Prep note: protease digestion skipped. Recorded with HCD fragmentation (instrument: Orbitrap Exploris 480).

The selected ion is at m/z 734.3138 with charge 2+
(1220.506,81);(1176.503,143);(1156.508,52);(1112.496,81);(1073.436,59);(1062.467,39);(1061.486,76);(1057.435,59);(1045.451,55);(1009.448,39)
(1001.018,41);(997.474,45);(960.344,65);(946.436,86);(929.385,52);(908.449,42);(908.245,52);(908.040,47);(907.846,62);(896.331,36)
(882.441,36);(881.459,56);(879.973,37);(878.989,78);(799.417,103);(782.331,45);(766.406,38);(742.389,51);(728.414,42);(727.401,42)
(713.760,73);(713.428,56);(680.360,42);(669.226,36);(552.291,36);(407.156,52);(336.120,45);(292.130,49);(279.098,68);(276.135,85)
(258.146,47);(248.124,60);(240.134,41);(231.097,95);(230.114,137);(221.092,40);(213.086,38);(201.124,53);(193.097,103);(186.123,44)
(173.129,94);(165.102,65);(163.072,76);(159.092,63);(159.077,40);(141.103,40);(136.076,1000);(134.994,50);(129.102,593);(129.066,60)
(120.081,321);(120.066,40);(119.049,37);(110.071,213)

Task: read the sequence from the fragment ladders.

The neutral mass of the precursor (m/z 734.3138, 2+) is 1466.613 Da.

y ions: C-terminus first, starting mass water plus a proton (19.018):
y1 120.066: +101.048 = T
y2 248.124: +128.058 = Q
y(n) 742.389: +494.265 = residues not identified by this step
y(n) 799.417: +57.028 = G
y(n) 946.436: +147.019 = M(+15.99)
y(n) 1176.503: +230.067 = perhaps D + D
Mass difference, last y ion to MH+: 291.12 = possibly Q + Y

In the b series, reading runs from the N-terminus and begins at a proton (1.007):
b(n) 129.066: +128.059 = possibly Q, or A + G
b(n) 292.130: +163.064 = Y
b(n) 407.156: +115.026 = D
b(n) 669.226: +262.070 = possibly D + M(+15.99), or M + M
b(n) 960.344: +291.118 = possibly Q + Y
b(n) 1073.436: +113.092 = L/I
b(n) 1220.506: +147.070 = F
Subtract the last b ion from the whole peptide (MH+, less water): 229.10 = possibly Q + T

From b 407.156, y 946.436 and the neutral mass: 115.04 = D
From b 960.344, y 742.389 and the neutral mass: 234.11 = possibly A + Y, or F + S, or H + P

Reading, N- to C-terminus: {128.059}YDDM(+15.99)G{234.11}LFQT (unresolved stretches are given as masses). I and L are not distinguished.

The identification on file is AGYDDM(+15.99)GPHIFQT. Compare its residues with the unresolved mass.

The gap of 128.059 is AG, calculated 128.059.
The gap of 234.11 is PH, calculated 234.112.
Calculated mass 1466.614 Da; observed 1466.613 Da.

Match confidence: confident, 99%
Matched peaks: y1 (120.066); y2 (248.124); y6 (742.389); y7 (799.417); y8 (946.436); y9 (1061.486); y10 (1176.503); b2 (129.066); b3 (292.130); b4 (407.156); b6 (669.226); b9 (960.344); b10 (1073.436); b11 (1220.506); y2-H2O (230.114); y2-NH3 (231.097); y9-CH4SO (997.474); y10-CH4SO (1112.496); b11-CH4SO (1156.508); internal GY-CO (193.097); internal GY (221.092); internal FQ (276.135); internal YD (279.098); internal GYD (336.120); imm H (110.071); imm F (120.081); imm Y (136.076)